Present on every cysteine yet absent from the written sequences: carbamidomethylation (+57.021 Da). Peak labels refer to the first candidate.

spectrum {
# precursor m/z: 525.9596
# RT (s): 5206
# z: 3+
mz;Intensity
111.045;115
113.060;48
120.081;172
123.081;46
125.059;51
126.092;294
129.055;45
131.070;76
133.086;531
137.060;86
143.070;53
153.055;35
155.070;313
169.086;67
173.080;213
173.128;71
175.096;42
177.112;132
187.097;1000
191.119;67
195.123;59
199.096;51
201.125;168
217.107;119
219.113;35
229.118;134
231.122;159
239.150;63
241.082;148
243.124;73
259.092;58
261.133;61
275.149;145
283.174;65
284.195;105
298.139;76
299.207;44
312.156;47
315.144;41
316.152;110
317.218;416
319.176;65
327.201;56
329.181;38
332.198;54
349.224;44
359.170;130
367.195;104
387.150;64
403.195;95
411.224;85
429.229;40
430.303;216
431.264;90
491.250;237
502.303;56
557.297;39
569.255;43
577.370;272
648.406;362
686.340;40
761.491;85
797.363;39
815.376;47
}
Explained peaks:
317.218	y2 +KK[Acetyl]
430.303	y3 +L
761.491	y6 +FLA
557.297	b5
686.340	b6 +E
815.376	b7 +E
299.207	y5-NH3^2
298.139	b3-NH3
411.224	b4-NH3
797.363	b7-H2O
120.081	imm F
126.092	imm K(ac)-NH3
Best hit: VNTLEEEFLALKK[Acetyl]
P(correct): 30%
Runners-up: VNTLEEEFLALK[Acetyl]K, 10%; none of these, 60%
Neutral mass: 1574.857 Da

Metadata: Biological source: Homo sapiens. Conditions of this sample: strain: SGBS; material: differentiating adipocytes (cells); treatment: adipogenic differentiation; extract: acetyl-lysine immunoaffinity enriched peptides. The protease used was trypsin. MS used: Q Exactive HF.